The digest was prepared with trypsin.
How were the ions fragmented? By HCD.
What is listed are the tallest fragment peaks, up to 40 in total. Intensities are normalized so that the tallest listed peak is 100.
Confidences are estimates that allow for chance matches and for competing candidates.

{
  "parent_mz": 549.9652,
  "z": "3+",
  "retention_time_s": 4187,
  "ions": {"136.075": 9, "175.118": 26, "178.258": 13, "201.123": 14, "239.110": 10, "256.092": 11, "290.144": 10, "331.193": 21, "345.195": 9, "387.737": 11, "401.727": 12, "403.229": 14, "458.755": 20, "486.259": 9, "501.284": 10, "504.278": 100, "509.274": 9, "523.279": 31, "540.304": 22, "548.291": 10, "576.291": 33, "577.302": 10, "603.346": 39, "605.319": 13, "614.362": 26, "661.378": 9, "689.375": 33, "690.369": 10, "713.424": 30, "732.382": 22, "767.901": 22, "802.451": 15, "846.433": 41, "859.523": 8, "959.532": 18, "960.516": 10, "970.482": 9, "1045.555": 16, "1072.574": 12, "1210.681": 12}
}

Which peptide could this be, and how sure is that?
LSTHHILNEVTIDR (0.99)

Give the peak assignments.
y4 = 504.278 | y7 = 846.433 | y5 = 603.346 | b6 = 689.375 | b5 = 576.291 | b9²⁺ = 523.279 | y1 = 175.118 | y13²⁺ = 767.901 | y6 = 732.382 | b8²⁺ = 458.755 | y8 = 959.532 | b9 = 1045.555 | b7 = 802.451 | y3 = 403.229 | b2 = 201.123 | b7²⁺ = 401.727 | y2 = 290.144 | a5 = 548.291 | b6²⁺ = 345.195 | a6 = 661.378 | y4-H2O = 486.259

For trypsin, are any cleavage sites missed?
None were missed.

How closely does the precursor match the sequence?
Expected m/z 549.9653; deviation -0.2 ppm.

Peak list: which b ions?
b2, b5, b6, b7, b8 and b9.